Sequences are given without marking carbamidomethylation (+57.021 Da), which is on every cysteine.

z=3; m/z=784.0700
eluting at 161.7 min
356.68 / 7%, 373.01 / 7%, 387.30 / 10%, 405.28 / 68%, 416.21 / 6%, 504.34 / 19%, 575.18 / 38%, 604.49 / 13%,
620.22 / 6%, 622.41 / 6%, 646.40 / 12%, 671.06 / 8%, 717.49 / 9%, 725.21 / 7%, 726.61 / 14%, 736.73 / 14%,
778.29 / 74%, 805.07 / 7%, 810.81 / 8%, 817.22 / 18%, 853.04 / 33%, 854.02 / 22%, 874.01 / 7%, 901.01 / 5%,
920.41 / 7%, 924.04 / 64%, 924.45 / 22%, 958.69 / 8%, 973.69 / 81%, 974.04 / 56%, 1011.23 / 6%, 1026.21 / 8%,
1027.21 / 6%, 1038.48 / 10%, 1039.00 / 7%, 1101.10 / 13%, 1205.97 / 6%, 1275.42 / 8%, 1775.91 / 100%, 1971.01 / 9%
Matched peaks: b20 = 1775.91; b22²⁺ = 973.69; prec-H2O³⁺ = 778.29; y3 = 405.28; b21²⁺ = 924.04; y5 = 575.18; b19²⁺ = 853.04; y4 = 504.34; b18²⁺ or y17-NH3²⁺ = 817.22; b7 = 604.49; y6 = 646.40; b23²⁺ = 1038.48; y3-H2O = 387.30; y7 or b16²⁺ = 717.49; y18²⁺ = 874.01
Peptide matches:
1) FGVSAAAPVAMMAAGTEAAAAVEEK [90%]
Mods: none
Molecular formula: C101H164N26O34S2
Monoisotopic mass: 2349.1345 Da
Precursor mass error: +22.8 ppm
Matched intensity: 67%
Bonds covered: 6 of 24
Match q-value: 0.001
Source protein: Large ribosomal subunit protein bL12 (rplL, A0A975B4V0)
Location: 32-56
Neutral mass: 2349.188 Da
Order not fixed by the main ion series: F1-A7, P8-A19, E24-K25

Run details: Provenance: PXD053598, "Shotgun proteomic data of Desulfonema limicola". Species: Desulfonema limicola str. Jadebusen. The sample: strain: Jadebusen; material: cells; extract: whole-cell urea/thiourea lysate, tryptic in-solution digest (shotgun). Peptides were produced with trypsin as the protease. These spectra were measured on Bruker Daltonics amaZon series. Expect fragment mass errors of up to 0.5 m/z.